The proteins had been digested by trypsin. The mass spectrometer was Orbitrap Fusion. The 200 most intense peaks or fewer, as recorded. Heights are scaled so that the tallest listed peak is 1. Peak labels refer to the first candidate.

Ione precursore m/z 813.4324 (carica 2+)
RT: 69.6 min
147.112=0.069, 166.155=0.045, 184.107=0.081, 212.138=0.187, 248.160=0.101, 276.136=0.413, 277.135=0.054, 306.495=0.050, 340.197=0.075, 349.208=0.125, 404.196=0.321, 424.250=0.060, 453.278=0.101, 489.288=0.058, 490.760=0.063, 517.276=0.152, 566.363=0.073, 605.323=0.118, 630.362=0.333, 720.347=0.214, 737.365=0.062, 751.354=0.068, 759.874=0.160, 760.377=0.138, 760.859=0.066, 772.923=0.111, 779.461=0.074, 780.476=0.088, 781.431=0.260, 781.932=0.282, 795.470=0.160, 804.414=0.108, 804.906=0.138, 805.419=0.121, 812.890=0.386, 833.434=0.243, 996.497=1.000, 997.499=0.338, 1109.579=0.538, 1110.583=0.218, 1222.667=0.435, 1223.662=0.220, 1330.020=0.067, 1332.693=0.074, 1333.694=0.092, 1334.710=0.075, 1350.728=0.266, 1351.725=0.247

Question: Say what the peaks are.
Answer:
* 147.112 = y1 +K
* 248.160 = y2 +T
* 349.208 = y3 +T
* 605.323 = y6 +NAA
* 720.347 = y7 +D
* 833.434 = y8 +L
* 996.497 = y9 +Y
* 1109.579 = y10 +I
* 1222.667 = y11 +L
* 1350.728 = y12 +Q
* 276.136 = b2 +M(+15.99)K
* 404.196 = b3 +Q
* 517.276 = b4 +L
* 630.362 = b5 +I
* 1333.694 = y12-NH3
* 212.138 = b2-CH4SO
* 340.197 = b3-CH4SO
* 453.278 = b4-CH4SO
* 566.363 = b5-CH4SO
* 781.431 = prec-CH4SO++
* 781.932 = prec-CH4SO++ isotope
* 997.499 = y9 isotope
* 1110.583 = y10 isotope
* 1223.662 = y11 isotope
* 1351.725 = y12 isotope

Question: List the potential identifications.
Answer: M(+15.99)KQLIYLDNAATTK
Match confidence: near certain
Not ruled out: none in contention

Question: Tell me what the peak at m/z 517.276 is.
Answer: m/z 517.276: b4, the first 4 residues (MKQL), charge 1+.